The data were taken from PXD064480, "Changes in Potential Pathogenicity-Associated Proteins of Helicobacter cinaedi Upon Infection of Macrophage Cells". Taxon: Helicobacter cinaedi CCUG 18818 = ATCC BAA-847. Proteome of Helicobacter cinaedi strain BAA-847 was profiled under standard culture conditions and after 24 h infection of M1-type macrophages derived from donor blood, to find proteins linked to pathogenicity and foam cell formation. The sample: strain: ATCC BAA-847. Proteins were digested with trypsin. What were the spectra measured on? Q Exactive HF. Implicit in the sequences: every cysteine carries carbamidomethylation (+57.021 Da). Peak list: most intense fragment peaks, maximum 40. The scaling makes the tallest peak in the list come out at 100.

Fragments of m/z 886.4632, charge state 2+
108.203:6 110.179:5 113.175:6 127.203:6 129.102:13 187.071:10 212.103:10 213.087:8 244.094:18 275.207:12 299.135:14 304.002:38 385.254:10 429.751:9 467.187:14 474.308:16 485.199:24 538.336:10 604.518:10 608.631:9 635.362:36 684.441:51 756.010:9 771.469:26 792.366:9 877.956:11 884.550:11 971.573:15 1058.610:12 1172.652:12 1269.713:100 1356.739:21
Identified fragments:
ion	m/z
y1-H2O	129.102
b2	187.071
internal-PN	212.103
b3	244.094
y2	275.207
internal-SPN	299.135
y3-H2O	385.254
y4	474.308
b6-H2O	485.199
internal-PLAQK	538.336
y12++	635.362
y6	684.441
y7	771.469
precursor-NH3++	877.956
y8	884.550
y9	971.573
y10	1058.610
y11	1172.652
y12	1269.713
y13	1356.739
Candidate sequences:
#1 GEGATSPNSSLSPLAQKK (secure)
PTMs: none
Molecular formula: C74H126N22O28
Calculated mass: 1770.9112 Da
Precursor error: +0.4 ppm
Bonds covered: 12 of 17
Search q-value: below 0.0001
Observed mass: 1770.912 Da
Order taken from the database: G1-E2, A4-T5, P13-L14, A15-Q16